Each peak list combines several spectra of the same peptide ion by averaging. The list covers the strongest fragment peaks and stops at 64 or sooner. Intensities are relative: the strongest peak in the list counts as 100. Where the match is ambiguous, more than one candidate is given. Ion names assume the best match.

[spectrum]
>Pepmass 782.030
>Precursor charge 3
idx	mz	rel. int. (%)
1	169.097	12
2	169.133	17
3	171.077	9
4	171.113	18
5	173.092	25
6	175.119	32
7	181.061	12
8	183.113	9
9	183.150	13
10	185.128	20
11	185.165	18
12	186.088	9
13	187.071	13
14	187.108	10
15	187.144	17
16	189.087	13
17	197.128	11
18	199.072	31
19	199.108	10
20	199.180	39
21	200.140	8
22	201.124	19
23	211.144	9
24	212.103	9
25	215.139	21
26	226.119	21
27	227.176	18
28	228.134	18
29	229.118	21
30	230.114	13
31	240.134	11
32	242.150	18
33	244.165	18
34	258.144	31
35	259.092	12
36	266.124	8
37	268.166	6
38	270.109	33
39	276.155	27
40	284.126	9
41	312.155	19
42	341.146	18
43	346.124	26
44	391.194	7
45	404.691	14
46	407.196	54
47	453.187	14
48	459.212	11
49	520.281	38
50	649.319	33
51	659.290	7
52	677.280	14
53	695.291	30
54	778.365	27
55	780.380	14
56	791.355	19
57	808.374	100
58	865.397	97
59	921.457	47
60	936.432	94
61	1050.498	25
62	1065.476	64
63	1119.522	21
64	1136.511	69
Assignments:
276.155	y2 +EK
407.196	y3 +M
520.281	y4 +L
649.319	y5 +E
778.365	y6 +E
865.397	y7 +S
936.432	y8 +A
1065.476	y9 +E
1136.511	y10 +A
453.187	b3 +EWH
695.291	b5 +QN
808.374	b6 +L
404.691	b6^2
921.457	b7 +I
1050.498	b8 +E
258.144	y2-H2O
677.280	b5-H2O
1119.522	b9-H2O
780.380	a6
199.180	internal LI-CO
200.140	internal NL-CO
212.103	internal SAA-H2O
227.176	internal LI
228.134	internal NL
230.114	internal SAA
259.092	internal EE
266.124	internal HQ
346.124	internal SEE
459.212	internal SEEL
Assignment: EWHQNLIESAAEASEELMEK
Est. probability: 99%
Formula: C100H154N26O37S
Explained intensity: 64%
Bond coverage: 14 of 19
From protein: Elongation factor G (fusA, P0A6M8)
Protein positions: 217-236
Protein's organism: Escherichia coli
Order not fixed by the main ion series: E1-H3, Q4-N5, S9-A10, E19-K20

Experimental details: The sample is from Escherichia coli. Precursors were fragmented using HCD.